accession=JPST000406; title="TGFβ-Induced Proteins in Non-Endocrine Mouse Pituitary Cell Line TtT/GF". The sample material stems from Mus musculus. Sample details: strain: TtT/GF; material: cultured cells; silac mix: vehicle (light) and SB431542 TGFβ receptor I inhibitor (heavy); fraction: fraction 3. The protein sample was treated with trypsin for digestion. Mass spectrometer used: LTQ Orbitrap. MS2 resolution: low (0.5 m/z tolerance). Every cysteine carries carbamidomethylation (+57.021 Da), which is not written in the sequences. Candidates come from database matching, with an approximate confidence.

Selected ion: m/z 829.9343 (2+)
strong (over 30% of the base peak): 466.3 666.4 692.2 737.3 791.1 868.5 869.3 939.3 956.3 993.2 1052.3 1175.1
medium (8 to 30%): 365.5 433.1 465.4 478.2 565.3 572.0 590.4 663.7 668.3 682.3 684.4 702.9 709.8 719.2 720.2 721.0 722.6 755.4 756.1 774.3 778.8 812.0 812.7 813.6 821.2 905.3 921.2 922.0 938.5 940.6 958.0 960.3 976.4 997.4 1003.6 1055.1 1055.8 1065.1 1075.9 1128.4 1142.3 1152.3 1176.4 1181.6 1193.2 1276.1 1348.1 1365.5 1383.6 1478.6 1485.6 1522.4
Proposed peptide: FSNEEIAMATVTALR[+6.0201]
How sure: 99%
Runners-up: nothing close
Modified residues: a heavy SILAC label on R15 | Elemental formula: C65[13C]6H117N19O24S | Monoisotopic mass: 1657.8441 Da
Identified fragments: y9 939.3 | y6 666.4 | a6 692.2 | y7 737.3 | y4 466.3 | b9 993.2 | b7 791.1 | y8 868.5 | y10 1052.3 | b7-17 774.3 | y11 1181.6 | b6 720.2 | b14 1478.6 | b4 478.2 | b8-17 905.3 | y5 565.3 | b9-17 976.4 | b13 1365.5